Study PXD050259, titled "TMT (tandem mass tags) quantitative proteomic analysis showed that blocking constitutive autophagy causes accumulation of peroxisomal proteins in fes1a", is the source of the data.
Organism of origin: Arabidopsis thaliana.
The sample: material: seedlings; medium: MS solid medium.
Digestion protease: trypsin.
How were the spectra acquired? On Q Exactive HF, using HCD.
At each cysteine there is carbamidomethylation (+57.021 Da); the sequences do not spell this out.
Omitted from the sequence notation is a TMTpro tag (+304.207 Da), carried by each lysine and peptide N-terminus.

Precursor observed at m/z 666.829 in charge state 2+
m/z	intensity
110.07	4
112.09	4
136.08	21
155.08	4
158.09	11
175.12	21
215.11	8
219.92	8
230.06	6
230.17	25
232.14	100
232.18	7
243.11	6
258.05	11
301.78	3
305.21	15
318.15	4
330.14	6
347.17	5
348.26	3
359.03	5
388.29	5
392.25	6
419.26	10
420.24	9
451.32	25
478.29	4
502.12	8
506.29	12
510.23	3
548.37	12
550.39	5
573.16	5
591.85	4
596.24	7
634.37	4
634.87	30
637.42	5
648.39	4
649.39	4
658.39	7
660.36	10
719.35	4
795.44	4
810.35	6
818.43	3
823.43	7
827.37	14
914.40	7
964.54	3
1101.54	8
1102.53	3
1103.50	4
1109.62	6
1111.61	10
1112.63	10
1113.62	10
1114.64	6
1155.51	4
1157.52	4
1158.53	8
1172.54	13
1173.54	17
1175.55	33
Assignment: NSPGYYDGR
Estimated confidence: 0.99
Modifications: only the fixed ones
Elemental formula: C52[13C]7H86N14[15N]2O19
Calculated monoisotopic mass: 1331.6431 Da
Protein match: Ribulose bisphosphate carboxylase small subunit 1A, chloroplastic (RBCS-1A, P10795)
Residues: 112-120
Protein's organism: Arabidopsis thaliana
Observed mass: 1331.643 Da
Specificity: one end was not made by the enzyme
Order not fixed by the main ion series: P3-G4
Peak identities:
ion	m/z
immonium R-NH3	112.09
immonium Y	136.08
y1-NH3	158.09
y1	175.12
y2-NH3	215.11
y2	232.14
intact tag	305.21
int. PGY	318.15
y3-NH3	330.14
y3	347.17
b1	419.26
a2	478.29
b2	506.29
y4	510.23
int. PGYYD	596.24
b4	660.36
y7-NH3	810.35
b5	823.43
y7	827.37
y8	914.40